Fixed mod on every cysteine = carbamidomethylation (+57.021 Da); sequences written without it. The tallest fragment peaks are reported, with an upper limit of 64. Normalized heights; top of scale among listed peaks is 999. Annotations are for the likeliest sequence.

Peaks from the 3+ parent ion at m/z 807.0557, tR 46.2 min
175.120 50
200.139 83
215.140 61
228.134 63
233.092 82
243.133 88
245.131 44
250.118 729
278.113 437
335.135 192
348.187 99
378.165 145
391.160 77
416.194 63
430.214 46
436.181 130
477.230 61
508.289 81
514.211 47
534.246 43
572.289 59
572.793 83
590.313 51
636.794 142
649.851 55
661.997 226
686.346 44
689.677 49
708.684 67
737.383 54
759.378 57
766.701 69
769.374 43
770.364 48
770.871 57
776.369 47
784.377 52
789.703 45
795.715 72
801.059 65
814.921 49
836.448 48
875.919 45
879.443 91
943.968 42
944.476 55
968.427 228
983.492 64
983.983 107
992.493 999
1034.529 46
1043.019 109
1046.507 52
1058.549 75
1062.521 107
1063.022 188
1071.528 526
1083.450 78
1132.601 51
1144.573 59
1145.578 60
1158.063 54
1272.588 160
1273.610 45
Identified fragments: 348.19 [y3 +NSK], 477.23 [y4 +E], 590.31 [y5 +L], 737.38 [y6 +F], 836.45 [y7 +V], 814.92 [y13++], 879.44 [y14++ +E], 943.97 [y15++ +E], 992.49 [y16++ +P], 1043.02 [y17++ +T], 1071.53 [y18++ +G], 278.11 [b2 +NY], 335.14 [b3 +G], 436.18 [b4 +T], 983.49 [y16-H2O++], 983.98 [y16-NH3++], 1062.52 [y18-H2O++], 1063.02 [y18-NH3++], 250.12 [a2], 801.06 [prec-H2O+++], 215.14 [int(LE-CO)], 243.13 [int(LE)], 944.48 [y15++ isotope]
Call: NYGTPEEEQHRLEVFLENSK (firm)
PTMs: none
Calculated monoisotopic mass: 2418.1452 Da
Error: +0.0 ppm
Matched intensity: 59%
Backbone bonds with an ion: 11 of 19

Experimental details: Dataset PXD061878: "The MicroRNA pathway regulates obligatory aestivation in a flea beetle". The sample originates from Psylliodes chrysocephalus. Conditions of this sample: material: whole body, adult females (pool of 4). Proteins were subjected to digestion with trypsin. Which instrument and fragmentation? Q Exactive and HCD.